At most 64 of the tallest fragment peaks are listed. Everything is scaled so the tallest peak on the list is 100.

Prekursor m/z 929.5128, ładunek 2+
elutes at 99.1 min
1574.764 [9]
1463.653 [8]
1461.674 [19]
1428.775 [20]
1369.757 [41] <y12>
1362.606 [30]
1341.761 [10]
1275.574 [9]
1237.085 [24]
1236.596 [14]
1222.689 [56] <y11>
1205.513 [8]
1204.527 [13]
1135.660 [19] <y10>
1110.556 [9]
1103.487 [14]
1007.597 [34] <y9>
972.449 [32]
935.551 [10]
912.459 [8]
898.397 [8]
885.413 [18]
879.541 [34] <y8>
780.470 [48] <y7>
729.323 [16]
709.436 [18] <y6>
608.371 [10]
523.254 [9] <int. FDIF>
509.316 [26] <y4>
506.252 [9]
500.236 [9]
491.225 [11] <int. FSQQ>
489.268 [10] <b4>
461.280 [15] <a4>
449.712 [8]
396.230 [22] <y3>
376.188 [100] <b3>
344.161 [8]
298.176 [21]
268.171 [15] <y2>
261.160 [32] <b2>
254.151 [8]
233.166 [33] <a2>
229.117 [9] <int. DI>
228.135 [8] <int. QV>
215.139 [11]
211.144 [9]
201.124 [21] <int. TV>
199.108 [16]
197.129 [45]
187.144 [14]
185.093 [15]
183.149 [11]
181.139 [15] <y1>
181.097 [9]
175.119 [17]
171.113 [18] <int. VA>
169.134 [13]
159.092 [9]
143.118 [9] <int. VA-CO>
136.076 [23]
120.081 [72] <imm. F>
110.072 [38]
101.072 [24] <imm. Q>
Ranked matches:
1. LFDIFSQQVATVIQSR[+6.0201]: 99%
Modifications: a heavy SILAC label on R16; Elemental formula: C78[13C]6H134N22O25; Calculated mass: 1857.0092 Da; Error: +1.0 ppm; Matched intensity: 54%; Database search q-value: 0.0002; From protein: Vacuolar protein sorting-associated protein 35 (VPS35, Q96QK1); Taxon: Homo sapiens; Neutral mass: 1857.011 Da

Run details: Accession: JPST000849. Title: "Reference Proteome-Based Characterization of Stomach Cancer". Sampled organism(s): Homo sapiens. Experimental condition: strain: SNU-1; material: cells; health: stomach cancer; fraction: fraction 7. The proteins had been digested by trypsin. The fragmentation method was HCD, and the measurements were made on Q Exactive.